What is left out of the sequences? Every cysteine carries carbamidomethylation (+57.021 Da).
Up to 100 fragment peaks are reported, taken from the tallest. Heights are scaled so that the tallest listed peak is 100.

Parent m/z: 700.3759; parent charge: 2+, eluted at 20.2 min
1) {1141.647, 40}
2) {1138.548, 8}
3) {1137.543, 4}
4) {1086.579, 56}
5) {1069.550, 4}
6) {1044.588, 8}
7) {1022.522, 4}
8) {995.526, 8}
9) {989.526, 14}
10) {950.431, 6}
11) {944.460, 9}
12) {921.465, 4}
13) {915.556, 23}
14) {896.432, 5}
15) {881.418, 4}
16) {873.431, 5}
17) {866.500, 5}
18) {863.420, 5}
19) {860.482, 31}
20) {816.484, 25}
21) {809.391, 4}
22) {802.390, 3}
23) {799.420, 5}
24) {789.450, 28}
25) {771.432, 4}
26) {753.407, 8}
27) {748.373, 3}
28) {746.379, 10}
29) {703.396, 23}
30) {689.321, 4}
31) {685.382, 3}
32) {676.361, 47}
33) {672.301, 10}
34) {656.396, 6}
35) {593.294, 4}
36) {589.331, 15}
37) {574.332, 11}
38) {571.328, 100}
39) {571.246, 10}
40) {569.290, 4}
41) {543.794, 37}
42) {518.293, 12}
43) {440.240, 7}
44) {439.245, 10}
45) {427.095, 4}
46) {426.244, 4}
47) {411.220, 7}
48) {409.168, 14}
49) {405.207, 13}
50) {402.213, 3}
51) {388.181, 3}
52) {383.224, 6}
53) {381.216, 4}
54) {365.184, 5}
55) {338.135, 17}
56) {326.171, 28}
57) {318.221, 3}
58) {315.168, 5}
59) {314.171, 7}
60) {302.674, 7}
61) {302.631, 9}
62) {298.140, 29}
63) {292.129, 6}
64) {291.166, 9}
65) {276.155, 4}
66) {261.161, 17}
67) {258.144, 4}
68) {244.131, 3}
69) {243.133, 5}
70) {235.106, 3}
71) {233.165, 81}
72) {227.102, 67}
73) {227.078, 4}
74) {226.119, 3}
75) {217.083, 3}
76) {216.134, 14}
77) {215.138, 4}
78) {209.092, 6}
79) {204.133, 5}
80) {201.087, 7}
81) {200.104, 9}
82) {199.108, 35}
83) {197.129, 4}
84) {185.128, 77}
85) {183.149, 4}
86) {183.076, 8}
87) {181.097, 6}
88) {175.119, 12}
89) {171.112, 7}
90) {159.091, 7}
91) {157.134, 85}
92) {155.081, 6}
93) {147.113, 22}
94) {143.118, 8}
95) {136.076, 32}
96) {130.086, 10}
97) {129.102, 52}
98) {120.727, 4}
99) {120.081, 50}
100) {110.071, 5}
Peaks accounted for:
y1: 147.113
y2: 204.133
y3: 291.166
y4: 405.207
y5: 518.293
y6: 589.331
y7: 676.361
y8: 789.450
y9: 860.482
y10: 989.526
y11: 1086.579
y11++: 543.794
b2: 185.128
b3: 314.171
b4: 411.220
y1-H2O: 129.102
y1-NH3: 130.086
y4-NH3: 388.181
y8-H2O: 771.432
y11-NH3: 1069.550
b6-H2O: 593.294
a2: 157.134
int PEA: 298.140
int LNS: 315.168
int PEALSA: 569.290
Candidates: {"ALEPEALSALNSGK": 0.99}
Mods: none; Elemental formula: C60H102N16O22; Monoisotopic mass: 1398.7355 Da; Error: +1.3 ppm; Bond coverage: 12 of 13; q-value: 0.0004; Protein match: Glycosyltransferase (LOC100826193, I1GZD7); Position in protein: 231-244; Taxon: Brachypodium distachyon; Observed mass: 1398.737 Da; Residues whose order the peaks leave open: A1-L2

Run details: The sample comes from Brachypodium distachyon. Sample details: material: leaf; health: healthy; extract: co-immunoprecipitation eluate, in-gel trypsin digest. Protease: trypsin. Instrument: Q Exactive HF; fragmentation: HCD.